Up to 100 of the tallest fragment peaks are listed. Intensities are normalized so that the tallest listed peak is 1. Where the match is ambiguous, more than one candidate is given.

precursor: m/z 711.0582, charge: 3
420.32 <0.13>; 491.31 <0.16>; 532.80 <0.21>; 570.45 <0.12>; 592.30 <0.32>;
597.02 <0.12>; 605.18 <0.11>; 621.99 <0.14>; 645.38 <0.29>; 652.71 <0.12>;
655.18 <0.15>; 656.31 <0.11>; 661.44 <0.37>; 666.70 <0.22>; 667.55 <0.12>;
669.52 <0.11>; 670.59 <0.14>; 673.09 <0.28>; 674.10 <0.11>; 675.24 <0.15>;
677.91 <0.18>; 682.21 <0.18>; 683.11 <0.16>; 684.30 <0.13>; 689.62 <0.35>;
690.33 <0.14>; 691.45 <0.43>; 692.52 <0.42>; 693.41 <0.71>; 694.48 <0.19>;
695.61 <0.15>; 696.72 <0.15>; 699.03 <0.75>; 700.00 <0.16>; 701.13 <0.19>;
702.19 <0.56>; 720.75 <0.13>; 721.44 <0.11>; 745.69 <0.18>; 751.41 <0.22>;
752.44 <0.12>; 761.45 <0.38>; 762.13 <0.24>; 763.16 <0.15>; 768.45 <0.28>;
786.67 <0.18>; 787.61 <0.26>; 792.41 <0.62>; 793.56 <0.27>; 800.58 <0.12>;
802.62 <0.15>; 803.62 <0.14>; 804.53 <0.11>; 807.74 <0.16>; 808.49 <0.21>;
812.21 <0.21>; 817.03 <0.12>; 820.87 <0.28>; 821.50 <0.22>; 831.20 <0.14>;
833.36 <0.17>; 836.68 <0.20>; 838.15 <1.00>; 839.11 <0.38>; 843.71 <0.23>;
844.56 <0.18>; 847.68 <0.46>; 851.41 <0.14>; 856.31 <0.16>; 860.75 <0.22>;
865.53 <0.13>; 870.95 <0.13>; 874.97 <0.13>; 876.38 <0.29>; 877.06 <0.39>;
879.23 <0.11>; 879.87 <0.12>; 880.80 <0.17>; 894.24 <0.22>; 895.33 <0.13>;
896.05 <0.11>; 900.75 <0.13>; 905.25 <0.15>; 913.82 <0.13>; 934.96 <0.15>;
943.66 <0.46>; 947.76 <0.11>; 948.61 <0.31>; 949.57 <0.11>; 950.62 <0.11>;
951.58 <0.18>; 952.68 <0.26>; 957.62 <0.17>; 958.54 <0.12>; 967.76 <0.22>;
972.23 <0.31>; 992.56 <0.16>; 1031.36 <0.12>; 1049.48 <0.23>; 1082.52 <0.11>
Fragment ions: 420.32 y4, 491.31 y5, 592.30 y6, 691.45 y7, 792.41 y8, 992.56 y10, 1049.48 y11, 952.68 y20^2+, 768.45 b7, 1082.52 b11, 570.45 b12^2+, 670.59 b14^2+, 957.62 b20^2+, 661.44 b14-18^2+, 761.45 b16-18^2+, 847.68 b18-18^2+, 948.61 b20-18^2+, 793.56 y8 M+1
Possible sequences:
1. VQVTNLLGGSIGSLTVTADSAK, probability 99%
Mass error: -0.2 ppm; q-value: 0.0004; Order not fixed by the main ion series: V1-Q2, V3-L7, G8-I11, S13-L14, D19-S20, A21-K22

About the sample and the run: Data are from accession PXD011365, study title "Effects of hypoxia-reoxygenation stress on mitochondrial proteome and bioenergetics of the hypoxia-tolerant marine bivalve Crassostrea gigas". The analysed material came from Magallana gigas. Sample details: material: gill mitochondria; extract: phosphoprotein-enriched mitochondrial proteins. The proteins were cleaved with trypsin. MS2 resolution: low (0.5 m/z tolerance).